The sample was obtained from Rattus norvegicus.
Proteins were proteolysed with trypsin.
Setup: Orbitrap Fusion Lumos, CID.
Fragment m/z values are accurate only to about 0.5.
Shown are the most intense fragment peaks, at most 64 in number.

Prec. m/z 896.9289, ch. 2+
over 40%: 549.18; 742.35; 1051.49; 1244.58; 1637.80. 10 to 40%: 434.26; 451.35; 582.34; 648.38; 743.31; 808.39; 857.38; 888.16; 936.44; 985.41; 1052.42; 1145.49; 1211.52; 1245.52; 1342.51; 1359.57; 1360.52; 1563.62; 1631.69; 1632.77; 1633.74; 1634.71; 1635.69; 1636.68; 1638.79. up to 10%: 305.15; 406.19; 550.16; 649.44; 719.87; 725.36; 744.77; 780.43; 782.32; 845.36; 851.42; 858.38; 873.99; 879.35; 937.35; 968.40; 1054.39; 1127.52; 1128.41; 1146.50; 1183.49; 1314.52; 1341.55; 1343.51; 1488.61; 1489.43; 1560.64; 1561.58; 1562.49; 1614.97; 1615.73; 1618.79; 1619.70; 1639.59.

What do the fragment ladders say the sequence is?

For the precursor at m/z 896.9289 in charge state 2+, the neutral mass is 1791.843 Da.

Start at 19.018 (water plus a proton) and follow the y series from the C-terminus:
y1 451.35: +432.33 = K(+304.21)
y2 582.34: +130.99 = M
y3 742.35: +160.01 = C(+57.02)
y4 857.38: +115.03 = D
y5 985.41: +128.03 = Q
y6 1145.49: +160.08 = C(+57.02)
y7 1244.58: +99.09 = V
y8 1359.57: +114.99 = D
Beyond the last y ion, up to the whole peptide (MH+): 433.28 = E with the terminal +304.21

b ladder, starting at 1.007 for a proton, read from the N-terminus:
b1 434.26: +433.25 = E with the terminal +304.21
b2 549.18: +114.92 = D
b3 648.38: +99.20 = V
b4 808.39: +160.01 = C(+57.02)
b5 936.44: +128.05 = Q
b6 1051.49: +115.05 = D
b7 1211.52: +160.03 = C(+57.02)
b8 1342.51: +130.99 = M
Spacing between the final b ion and MH+ minus water: 432.33 = K(+304.21)

Spectrum assigned to [TMTpro]-EDVC[Carbamidomethyl]QDC[Carbamidomethyl]MK[TMTpro] (calc. 1791.845 Da).

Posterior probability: 99%
Marked peaks:
| m/z | ion |
|---|---|
| 406.19 | a_1 |
| 434.26 | b_1 |
| 451.35 | y_1 |
| 549.18 | b_2 |
| 550.16 | b_2 isotope |
| 582.34 | y_2 |
| 648.38 | b_3 |
| 649.44 | b_3 isotope |
| 725.36 | y_3-NH3 |
| 742.35 | y_3 |
| 743.31 | y_3 isotope |
| 780.43 | a_4 |
| 808.39 | b_4 |
| 857.38 | y_4 |
| 858.38 | y_4 isotope |
| 888.16 | precursor-H2O^2+ |
| 936.44 | b_5 |
| 937.35 | b_5 isotope |
| 968.40 | y_5-NH3 |
| 985.41 | y_5 |
| 1051.49 | b_6 |
| 1052.42 | b_6 isotope |
| 1127.52 | y_6-H2O |
| 1128.41 | y_6-NH3 |
| 1145.49 | y_6 |
| 1146.50 | y_6 isotope |
| 1183.49 | a_7 |
| 1211.52 | b_7 |
| 1244.58 | y_7 |
| 1245.52 | y_7 isotope |
| 1314.52 | a_8 |
| 1341.55 | y_8-H2O |
| 1342.51 | b_8 |
| 1343.51 | b_8 isotope |
| 1359.57 | y_8 |
| 1360.52 | y_8 isotope |